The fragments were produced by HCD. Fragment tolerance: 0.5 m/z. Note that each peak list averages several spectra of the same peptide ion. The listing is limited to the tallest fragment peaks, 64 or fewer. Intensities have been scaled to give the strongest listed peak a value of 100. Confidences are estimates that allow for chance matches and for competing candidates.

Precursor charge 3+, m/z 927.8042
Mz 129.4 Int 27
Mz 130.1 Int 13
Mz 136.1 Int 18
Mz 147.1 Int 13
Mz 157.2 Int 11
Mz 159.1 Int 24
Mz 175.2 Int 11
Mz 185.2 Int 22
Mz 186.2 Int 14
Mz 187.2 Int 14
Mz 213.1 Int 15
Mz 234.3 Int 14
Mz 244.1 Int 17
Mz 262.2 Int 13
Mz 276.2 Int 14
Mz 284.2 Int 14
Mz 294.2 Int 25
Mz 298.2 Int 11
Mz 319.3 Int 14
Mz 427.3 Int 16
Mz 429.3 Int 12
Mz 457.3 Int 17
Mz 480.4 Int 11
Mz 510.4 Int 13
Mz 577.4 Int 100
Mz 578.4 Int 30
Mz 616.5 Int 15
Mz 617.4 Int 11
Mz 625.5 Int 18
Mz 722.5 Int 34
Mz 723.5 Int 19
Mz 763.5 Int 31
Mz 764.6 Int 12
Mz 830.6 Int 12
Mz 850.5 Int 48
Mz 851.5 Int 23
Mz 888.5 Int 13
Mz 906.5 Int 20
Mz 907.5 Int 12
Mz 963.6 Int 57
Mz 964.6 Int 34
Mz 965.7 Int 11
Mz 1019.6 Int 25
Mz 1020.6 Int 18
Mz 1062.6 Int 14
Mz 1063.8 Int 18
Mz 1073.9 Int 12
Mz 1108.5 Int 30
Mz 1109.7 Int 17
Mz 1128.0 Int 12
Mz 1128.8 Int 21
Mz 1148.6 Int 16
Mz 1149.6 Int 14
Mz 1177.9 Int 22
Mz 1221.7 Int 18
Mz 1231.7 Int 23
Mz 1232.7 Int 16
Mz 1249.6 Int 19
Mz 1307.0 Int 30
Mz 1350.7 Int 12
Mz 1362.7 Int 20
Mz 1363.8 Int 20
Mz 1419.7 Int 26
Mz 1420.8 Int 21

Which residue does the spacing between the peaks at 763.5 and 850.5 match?
For a gap of 87.0, the match is serine (S), with residue mass 87.0.

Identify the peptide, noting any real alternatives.
KFTSEEPSIETIGGENVISWPSVFK
Chance of being right: 99%

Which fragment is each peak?
y1 = 147.1 | imm(W) = 159.1 | b2 = 276.2 | y2 = 294.2 | y4 = 480.4 | b9(2+) = 510.4 | y5 = 577.4 | y5 M+1 = 578.4 | b11(2+) = 625.5 | b6 = 722.5 | b6 M+1 = 723.5 | y6 = 763.5 | y6 M+1 = 764.6 | y7 = 850.5 | y7 M+1 = 851.5 | b8-H2O = 888.5 | b8 = 906.5 | b8 M+1 = 907.5 | y8 = 963.6 | y8 M+1 = 964.6 | b9 = 1019.6 | b9 M+1 = 1020.6 | y9 = 1062.6 | b10 = 1148.6 | b10 M+1 = 1149.6 | a11 = 1221.7 | b11-H2O = 1231.7 | b11 = 1249.6 | y12 or b12 = 1362.7 | y13 or b13 = 1419.7

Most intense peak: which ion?
m/z 577.4: y5, the last 5 residues (PSVFK), charge 1+.

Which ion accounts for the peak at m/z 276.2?
The signal at m/z 276.2 corresponds to b2, namely the first 2 residues (KF), charge 1+.